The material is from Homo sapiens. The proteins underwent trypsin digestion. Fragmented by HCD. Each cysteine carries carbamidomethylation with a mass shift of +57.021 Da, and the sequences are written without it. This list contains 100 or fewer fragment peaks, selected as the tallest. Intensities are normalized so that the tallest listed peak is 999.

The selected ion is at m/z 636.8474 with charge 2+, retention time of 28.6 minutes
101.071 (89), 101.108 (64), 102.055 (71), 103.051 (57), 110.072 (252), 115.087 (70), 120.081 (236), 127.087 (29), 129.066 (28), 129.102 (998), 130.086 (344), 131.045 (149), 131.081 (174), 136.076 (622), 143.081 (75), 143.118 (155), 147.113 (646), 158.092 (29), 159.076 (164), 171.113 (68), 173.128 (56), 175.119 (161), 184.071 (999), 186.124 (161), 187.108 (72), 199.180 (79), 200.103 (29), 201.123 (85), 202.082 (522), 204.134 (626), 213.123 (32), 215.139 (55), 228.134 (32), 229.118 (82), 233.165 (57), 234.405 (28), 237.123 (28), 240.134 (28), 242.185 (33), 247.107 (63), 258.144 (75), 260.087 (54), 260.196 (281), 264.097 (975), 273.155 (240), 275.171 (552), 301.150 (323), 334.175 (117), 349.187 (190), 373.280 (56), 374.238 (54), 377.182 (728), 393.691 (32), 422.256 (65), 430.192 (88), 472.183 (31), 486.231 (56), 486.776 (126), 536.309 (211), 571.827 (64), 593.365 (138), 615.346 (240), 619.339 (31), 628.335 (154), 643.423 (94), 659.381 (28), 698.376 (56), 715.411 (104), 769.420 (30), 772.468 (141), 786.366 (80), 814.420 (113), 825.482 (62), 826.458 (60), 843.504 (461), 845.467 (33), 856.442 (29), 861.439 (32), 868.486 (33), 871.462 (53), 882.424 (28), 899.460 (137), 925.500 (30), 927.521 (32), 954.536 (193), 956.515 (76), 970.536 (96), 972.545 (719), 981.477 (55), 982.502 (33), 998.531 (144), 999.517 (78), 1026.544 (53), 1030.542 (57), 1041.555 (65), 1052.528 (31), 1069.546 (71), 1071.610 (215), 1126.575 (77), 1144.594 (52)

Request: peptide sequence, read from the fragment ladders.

The precursor, m/z 636.8474 with charge state 2+, has neutral mass 1271.680 Da.

Here is the y series, read from the C-terminus and starting from water plus a proton (19.018):
y1 147.113: +128.095 = K
y2 204.134: +57.021 = G
y3 275.171: +71.037 = A
y4 374.238: +99.067 = V
y6 643.423: +269.185 = maybe L/I + R; order not shown
y7 772.468: +129.045 = E
y8 843.504: +71.036 = A
y9 972.545: +129.041 = E
y10 1071.610: +99.065 = V
Step from the last y ion to MH+: 201.08 = maybe N + S; order not shown

b series | from N-terminus | start H+ (1.007):
b1 131.045: +130.038 = S with the terminal +43.01
b2 202.082: +71.037 = A
b3 301.150: +99.068 = V
b4 430.192: +129.042 = E
b 786.366: +356.174 = a gap of unknown composition
b 899.460: +113.094 = L/I
b 998.531: +99.071 = V
b 1126.575: +128.044 = maybe Q, or A + G; order not shown
Delta (MH+ - H2O - last b): 128.10 = K

The complement of y 643.423 lies 156.09 from b 786.366: R

The matched peptide reads [Carbamyl]-SAVEAERLVAGK and has a calculated mass of 1271.683 Da. Telling L from I takes more than these masses.

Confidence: 99%
Peaks accounted for: int. AG-CO at 101.071 | immonium K at 101.108 | immonium E at 102.055 | a_1+ at 103.051 | int. AG at 129.066 | y_1-H2O+ at 129.102 | y_1-NH3+ at 130.086 | b_1+ at 131.045 | int. AV-CO at 143.118 | y_1+ at 147.113 | int. AV at 171.113 | b_2-H2O+ at 184.071 | y_2-H2O+ at 186.124 | y_2-NH3+ at 187.108 | int. VE-CO at 201.123 | b_2+ at 202.082 | y_2+ at 204.134 | int. VAG at 228.134 | int. VE at 229.118 | y_3-NH3+ at 258.144 | a_3+ at 273.155 | y_3+ at 275.171 | b_3+ at 301.150 | y_4+ at 374.238 | b_7++ at 393.691 | y_8++ at 422.256 | b_4+ at 430.192 | int. EAER at 486.231 | y_9++ at 486.776 | y_10++ at 536.309 | y_11++ at 571.827 | precursor-NH3++ at 628.335 | y_6+ at 643.423 | y_7+ at 772.468 | b_7+ at 786.366 | y_8-H2O+ at 825.482 | y_8+ at 843.504 | a_8+ at 871.462 | b_8-NH3+ at 882.424 | b_8+ at 899.460 | y_9-H2O+ at 954.536 | a_9+ at 970.536 | y_9+ at 972.545 | b_9+ at 998.531 | b_10-NH3+ at 1052.528 | b_10+ at 1069.546 | y_10+ at 1071.610 | b_11+ at 1126.575